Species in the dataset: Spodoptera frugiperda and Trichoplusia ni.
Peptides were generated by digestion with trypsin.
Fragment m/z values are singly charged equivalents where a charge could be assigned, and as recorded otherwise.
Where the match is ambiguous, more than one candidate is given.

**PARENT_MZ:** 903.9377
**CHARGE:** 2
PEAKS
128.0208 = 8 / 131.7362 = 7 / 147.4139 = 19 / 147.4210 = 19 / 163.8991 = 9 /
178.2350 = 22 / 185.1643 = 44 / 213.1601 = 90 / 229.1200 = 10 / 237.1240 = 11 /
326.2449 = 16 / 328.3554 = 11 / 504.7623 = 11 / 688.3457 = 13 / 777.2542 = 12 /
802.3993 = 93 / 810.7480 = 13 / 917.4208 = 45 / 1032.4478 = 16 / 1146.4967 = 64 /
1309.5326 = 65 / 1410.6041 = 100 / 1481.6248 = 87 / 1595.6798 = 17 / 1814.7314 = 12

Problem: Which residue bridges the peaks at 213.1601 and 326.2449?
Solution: Gap: 113.0848 | Match: leucine or isoleucine (L/I) | Residue mass: 113.0841

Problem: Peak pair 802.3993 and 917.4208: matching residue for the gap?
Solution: Difference 115.0215, in line with aspartate (D) (residue mass 115.0269).

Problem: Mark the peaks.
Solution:
y6	688.35
y8 +GG	802.40
y9 +D	917.42
y10 +D	1032.45
y11 +N	1146.50
y12 +Y	1309.53
y13 +T	1410.60
y14 +A	1481.62
b2 +VI	213.16
b3 +I	326.24
a2	185.16
int EV	229.12

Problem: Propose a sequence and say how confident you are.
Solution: VIIATYNDDGGPMGEVR
ID confidence: 99%

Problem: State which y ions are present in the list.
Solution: y6, y8, y9, y10, y11, y12, y13 and y14.

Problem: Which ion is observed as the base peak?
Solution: m/z 1410.6041 corresponds to y13, i.e. the last 13 residues (TYNDDGGPMGEVR), charge 1+.

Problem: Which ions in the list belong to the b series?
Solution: b2 and b3.

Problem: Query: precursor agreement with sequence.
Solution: m/z calculated: 903.9382. Resulting error: -0.5 ppm.